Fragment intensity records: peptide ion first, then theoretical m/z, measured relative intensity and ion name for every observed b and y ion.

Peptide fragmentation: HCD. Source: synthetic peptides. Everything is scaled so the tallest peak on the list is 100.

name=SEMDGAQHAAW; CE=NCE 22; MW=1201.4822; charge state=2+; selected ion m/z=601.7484
质荷比 | 相对强度 | 归属
205.097 | 62 | y1
217.082 | 77 | b2
276.134 | 13 | y2
348.122 | 14 | b3
484.230 | 8 | y4
493.711 | 100 | y9²⁺
558.232 | 8 | y10²⁺
612.289 | 7 | y5
740.347 | 6 | y7
855.374 | 75 | y8
927.362 | 9 | b9
986.415 | 55 | y9
998.400 | 42 | b10

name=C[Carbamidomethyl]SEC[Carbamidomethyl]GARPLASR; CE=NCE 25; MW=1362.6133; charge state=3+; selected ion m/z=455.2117
质荷比 | 相对强度 | 归属
175.119 | 2 | y1
248.070 | 13 | b2
272.166 | 4 | y5²⁺
333.188 | 2 | y3
350.217 | 7 | y6²⁺
377.113 | 7 | b3
385.735 | 5 | y7²⁺
411.155 | 5 | b7²⁺
414.246 | 49 | y8²⁺
446.272 | 1 | y4
494.261 | 69 | y9²⁺
537.143 | 1 | b4
543.325 | 14 | y5
558.783 | 100 | y10²⁺
594.165 | 1 | b5
602.299 | 79 | y11²⁺

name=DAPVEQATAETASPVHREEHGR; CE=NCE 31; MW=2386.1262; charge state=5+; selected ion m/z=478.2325
质荷比 | 相对强度 | 归属
175.119 | 8 | y1
187.071 | 6 | b2
284.124 | 9 | b3
369.199 | 7 | y3
372.860 | 24 | y9³⁺
392.196 | 8 | y6²⁺
401.871 | 16 | y10³⁺
425.550 | 3 | y11³⁺
459.232 | 10 | y12³⁺
460.726 | 28 | y7²⁺
498.242 | 5 | y4
502.247 | 8 | y13³⁺
510.260 | 10 | y8²⁺
525.926 | 8 | y14³⁺
558.786 | 100 | y9²⁺
583.287 | 3 | y16³⁺
602.302 | 79 | y10²⁺
637.821 | 70 | y11²⁺
640.294 | 17 | b6
688.345 | 99 | y12²⁺
711.331 | 6 | b7
752.866 | 50 | y13²⁺
788.385 | 29 | y14²⁺
838.909 | 4 | y15²⁺
874.427 | 6 | y16²⁺